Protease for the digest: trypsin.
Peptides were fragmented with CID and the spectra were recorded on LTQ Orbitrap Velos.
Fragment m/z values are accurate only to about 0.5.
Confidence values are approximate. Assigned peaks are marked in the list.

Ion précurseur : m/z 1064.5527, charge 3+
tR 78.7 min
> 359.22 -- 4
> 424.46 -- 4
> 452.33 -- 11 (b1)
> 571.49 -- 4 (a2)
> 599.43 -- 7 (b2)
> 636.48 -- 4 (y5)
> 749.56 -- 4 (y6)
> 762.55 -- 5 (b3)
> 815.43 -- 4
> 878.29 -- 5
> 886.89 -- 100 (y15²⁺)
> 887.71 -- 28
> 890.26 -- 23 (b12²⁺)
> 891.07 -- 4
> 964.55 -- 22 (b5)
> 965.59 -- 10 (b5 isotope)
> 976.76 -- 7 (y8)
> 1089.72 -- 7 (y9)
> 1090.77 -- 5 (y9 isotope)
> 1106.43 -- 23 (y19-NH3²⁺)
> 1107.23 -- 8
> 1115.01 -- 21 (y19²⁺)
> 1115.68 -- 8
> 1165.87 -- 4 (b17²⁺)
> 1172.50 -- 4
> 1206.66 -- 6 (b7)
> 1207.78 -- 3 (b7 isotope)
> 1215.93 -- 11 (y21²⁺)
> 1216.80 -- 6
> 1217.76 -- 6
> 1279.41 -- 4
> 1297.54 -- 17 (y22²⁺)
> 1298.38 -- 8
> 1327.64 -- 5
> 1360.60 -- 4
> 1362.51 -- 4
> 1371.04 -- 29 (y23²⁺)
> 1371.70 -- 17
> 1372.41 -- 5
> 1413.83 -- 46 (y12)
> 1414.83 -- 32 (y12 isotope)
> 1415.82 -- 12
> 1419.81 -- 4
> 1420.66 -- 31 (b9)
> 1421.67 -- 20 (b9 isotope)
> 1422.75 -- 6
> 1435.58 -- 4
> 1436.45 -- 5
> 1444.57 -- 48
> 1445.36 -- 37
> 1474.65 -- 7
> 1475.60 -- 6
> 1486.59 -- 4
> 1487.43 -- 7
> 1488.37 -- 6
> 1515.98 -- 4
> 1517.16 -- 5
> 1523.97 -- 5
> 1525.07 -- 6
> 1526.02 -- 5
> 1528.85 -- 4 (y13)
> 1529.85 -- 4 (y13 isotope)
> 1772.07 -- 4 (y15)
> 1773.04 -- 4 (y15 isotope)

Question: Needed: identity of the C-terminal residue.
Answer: R, that is, arginine.

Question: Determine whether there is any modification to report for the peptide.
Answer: Yes: an iTRAQ 8-plex tag on the N-terminus.

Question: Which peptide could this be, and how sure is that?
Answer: [+304.2054]-FFYSDQNVDSRDPVQLNLLYVQAR
Assignment confidence: secure